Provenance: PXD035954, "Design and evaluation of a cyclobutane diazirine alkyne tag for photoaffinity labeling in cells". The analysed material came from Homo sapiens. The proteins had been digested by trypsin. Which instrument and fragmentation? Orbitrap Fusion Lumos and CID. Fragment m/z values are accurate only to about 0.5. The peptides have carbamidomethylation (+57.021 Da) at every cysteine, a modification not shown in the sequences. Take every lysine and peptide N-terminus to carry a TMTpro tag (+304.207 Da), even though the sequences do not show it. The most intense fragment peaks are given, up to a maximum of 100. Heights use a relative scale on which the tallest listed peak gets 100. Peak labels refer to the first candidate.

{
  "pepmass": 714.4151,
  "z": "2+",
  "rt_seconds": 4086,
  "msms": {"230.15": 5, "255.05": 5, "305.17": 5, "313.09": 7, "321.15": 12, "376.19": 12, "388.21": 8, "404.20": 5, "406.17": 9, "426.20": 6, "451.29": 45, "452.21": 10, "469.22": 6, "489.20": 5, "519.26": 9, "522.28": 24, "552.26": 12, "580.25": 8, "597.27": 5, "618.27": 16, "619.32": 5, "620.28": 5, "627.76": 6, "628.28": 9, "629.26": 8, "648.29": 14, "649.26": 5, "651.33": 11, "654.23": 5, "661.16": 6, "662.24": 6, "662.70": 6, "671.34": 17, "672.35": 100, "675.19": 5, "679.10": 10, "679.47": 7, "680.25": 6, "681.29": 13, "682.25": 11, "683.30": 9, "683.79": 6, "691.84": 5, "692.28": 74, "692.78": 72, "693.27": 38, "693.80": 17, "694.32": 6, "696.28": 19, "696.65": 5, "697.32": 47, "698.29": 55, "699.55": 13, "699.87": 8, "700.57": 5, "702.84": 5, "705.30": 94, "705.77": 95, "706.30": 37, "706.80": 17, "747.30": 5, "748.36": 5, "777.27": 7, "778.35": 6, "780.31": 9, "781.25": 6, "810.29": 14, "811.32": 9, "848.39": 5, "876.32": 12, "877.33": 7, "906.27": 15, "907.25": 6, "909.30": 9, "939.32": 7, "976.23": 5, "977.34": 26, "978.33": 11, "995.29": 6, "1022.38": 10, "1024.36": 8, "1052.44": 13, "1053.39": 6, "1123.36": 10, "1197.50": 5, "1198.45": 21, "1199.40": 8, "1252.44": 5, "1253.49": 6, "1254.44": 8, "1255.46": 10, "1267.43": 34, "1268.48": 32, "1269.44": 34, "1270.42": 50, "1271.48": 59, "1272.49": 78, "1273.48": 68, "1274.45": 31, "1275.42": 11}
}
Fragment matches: 451.29: y1+, 552.26: y2+, 681.29: y3+, 810.29: y4+, 1052.44: y6+, 376.19: b1+, 489.20: b2+, 618.27: b3+, 747.30: b4+, 876.32: b5+, 977.34: b6+, 705.77: p-H2O++, 452.21: y1+ iso1, 619.32: b3+ iso1, 811.32: y4+ iso1, 877.33: b5+ iso1, 978.33: b6+ iso1, 1053.39: y6+ iso1
Assignment: ALEEETK - 50% / TLEEEAK - 45%